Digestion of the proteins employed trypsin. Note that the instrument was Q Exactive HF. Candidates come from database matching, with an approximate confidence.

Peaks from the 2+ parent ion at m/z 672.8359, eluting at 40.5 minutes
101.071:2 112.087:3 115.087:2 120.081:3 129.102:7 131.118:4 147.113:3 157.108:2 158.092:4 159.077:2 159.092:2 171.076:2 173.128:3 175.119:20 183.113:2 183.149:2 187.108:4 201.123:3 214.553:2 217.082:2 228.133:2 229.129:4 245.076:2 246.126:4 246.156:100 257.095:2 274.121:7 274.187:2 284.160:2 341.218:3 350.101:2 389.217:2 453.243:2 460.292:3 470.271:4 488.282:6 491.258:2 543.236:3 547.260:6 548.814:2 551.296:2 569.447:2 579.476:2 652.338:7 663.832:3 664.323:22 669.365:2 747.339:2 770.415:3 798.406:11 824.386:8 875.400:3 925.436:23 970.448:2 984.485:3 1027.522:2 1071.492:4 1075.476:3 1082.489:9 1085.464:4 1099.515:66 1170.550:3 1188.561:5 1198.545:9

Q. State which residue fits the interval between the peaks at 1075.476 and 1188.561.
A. Taking the difference yields 113.085, in agreement with leucine or isoleucine (L/I), residue mass 113.084.

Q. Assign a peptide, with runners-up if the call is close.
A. RLAEQAEWDAR, 0.99

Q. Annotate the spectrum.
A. y1 (175.12); y2 (246.16); y4 (547.26); y6 (747.34); y7 (875.40); y9 (1075.48); y10 (1188.56); b4 (470.27); b6 (669.37); b7 (798.41); b8 (984.49); b9 (1099.52); b10 (1170.55); y1-H2O (157.11); y1-NH3 (158.09); y2-NH3 (229.13); b4-NH3 (453.24); b6-NH3 (652.34); b9-NH3 (1082.49); a7 (770.42); precursor-H2O^2 (663.83); precursor-NH3^2 (664.32); Q immonium (101.07); R-NH3 immonium (112.09); W immonium (159.09)